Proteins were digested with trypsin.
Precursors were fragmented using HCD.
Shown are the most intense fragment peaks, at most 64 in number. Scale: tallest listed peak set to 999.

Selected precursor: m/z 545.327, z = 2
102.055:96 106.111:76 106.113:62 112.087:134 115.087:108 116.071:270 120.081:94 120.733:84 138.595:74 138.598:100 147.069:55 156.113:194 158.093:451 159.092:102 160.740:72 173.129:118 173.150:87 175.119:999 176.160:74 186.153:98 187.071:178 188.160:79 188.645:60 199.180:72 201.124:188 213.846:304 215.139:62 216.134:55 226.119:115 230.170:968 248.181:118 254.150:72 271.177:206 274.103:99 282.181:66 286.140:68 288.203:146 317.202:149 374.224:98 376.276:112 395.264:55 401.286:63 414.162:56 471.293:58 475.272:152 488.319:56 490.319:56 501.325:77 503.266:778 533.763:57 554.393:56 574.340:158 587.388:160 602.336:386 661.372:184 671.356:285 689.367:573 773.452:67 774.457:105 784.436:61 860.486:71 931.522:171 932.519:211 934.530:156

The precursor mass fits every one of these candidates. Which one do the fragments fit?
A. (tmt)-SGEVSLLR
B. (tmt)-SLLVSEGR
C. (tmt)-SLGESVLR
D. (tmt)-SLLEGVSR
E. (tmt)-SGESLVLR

The answer is A, (tmt)-SGEVSLLR. Per candidate, the matched b and y ions number 11 for A, 3 for B, 4 for C, 3 for D and 7 for E.

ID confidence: 0.99
Labelled peaks: 175.119 (y1) | 230.170 (tag ion) | 503.266 (b3) | 689.367 (b5) | 158.093 (y1-NH3) | 602.336 (b4) | 671.356 (b5-H2O) | 271.177 (y2-NH3) | 201.124 (int SL) | 661.372 (a5) | 187.071 (int GE) | 587.388 (y5) | 574.340 (a4) | 475.272 (a3) | 317.202 (b1) | 288.203 (y2) | 112.087 (imm(R-NH3)) | 173.129 (int SL-CO) | 374.224 (b2) | 102.055 (imm(E)) | 286.140 (int GEV) | 773.452 (y7) | 401.286 (y3) | 784.436 (b6-H2O) | 471.293 (y4-NH3) | 488.319 (y4)